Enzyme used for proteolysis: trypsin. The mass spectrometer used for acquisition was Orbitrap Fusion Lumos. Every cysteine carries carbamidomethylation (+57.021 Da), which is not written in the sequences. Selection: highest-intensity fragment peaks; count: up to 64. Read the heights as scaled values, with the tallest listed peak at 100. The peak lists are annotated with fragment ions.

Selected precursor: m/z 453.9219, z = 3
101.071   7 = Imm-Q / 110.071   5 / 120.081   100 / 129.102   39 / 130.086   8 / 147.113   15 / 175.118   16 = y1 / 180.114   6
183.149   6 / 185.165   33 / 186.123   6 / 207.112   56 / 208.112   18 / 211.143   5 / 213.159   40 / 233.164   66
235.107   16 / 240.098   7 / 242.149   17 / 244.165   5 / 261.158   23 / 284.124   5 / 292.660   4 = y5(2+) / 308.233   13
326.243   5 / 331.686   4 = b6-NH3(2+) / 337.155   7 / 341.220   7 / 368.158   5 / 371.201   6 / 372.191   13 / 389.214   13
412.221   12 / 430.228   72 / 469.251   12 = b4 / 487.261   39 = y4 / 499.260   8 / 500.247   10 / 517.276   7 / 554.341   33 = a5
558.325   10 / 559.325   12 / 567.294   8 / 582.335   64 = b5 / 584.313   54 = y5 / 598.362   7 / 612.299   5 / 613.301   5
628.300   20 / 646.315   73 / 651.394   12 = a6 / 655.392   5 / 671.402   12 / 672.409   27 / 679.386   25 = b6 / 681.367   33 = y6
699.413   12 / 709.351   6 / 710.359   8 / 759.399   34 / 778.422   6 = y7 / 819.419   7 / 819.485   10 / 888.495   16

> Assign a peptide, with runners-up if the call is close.
#1 TNRPLPPPPSQR (99%)

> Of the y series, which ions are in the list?
y1, y4, y5, y6 and y7.

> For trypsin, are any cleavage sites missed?
Zero missed sites.